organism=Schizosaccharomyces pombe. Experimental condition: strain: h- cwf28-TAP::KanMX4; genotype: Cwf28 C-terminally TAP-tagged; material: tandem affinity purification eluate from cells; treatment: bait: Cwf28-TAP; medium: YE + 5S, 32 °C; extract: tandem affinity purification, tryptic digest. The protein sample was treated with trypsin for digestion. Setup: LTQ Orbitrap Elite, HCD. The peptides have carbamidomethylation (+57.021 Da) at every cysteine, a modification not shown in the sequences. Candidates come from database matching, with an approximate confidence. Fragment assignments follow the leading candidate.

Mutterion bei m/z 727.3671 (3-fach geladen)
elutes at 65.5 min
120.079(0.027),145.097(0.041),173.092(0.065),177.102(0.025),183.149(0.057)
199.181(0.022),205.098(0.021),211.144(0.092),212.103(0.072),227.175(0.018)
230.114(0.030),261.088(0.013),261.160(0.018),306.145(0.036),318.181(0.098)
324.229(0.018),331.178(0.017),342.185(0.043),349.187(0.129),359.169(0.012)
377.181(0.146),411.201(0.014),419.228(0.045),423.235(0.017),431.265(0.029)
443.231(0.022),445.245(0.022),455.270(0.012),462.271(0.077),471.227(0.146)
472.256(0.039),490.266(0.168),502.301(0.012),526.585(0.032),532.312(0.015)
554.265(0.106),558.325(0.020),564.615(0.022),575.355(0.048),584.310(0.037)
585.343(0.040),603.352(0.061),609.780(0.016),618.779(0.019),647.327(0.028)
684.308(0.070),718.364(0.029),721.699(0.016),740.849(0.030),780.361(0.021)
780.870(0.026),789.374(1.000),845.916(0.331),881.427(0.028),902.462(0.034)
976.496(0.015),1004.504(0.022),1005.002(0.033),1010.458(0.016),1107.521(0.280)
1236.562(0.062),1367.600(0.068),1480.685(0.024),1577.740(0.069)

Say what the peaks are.
immonium F = 120.08, a2 = 145.10, b2 = 173.09, internal GF-CO = 177.10, internal IP-CO = 183.15, internal II-CO = 199.18, internal GF = 205.10, internal IP = 211.14, b3-H2O = 212.10, internal II = 227.18, b3 = 230.11, internal ME = 261.09, internal FI = 261.16, internal TGF = 306.15, internal GFI = 318.18, internal IIP = 324.23, internal PLM = 342.19, a4 = 349.19, b4-H2O = 359.17, b4 = 377.18, internal TGFI = 419.23, y3 = 423.24, internal GFII = 431.27, internal IPLM = 455.27, a5 = 462.27, internal PLME = 471.23, b5-H2O = 472.26, b5 = 490.27, y9++ = 554.27, a6 = 575.36, b6-H2O = 585.34, b6 = 603.35, y10-H2O++ = 609.78, y10++ = 618.78, y5 = 647.33, y11++ = 684.31, y6 = 718.36, y12++ = 740.85, y13-H2O++ = 780.36, y13-NH3++ = 780.87, y13++ = 789.37, y14++ = 845.92, y7 = 881.43, y15++ = 902.46, y17++ = 1004.50, y17++ 13C = 1005.00, y9 = 1107.52, y10 = 1236.56, y11 = 1367.60, y12 = 1480.69, y13 = 1577.74

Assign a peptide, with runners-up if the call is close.
ATGFIIPLMEPEYASHFTR, 0.99

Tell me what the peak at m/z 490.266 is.
m/z 490.266 is labelled b5, which refers to the first 5 residues (ATGFI), charge 1+.

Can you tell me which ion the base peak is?
m/z 789.374 is identified as y13++, representing the last 13 residues (PLMEPEYASHFTR), charge 2+.

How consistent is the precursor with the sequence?
From the calculated m/z, 727.3663, an error of +1.0 ppm follows.

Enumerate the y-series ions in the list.
y3, y5, y6, y7, y9, y10, y11, y12, y13, y14, y15 and y17.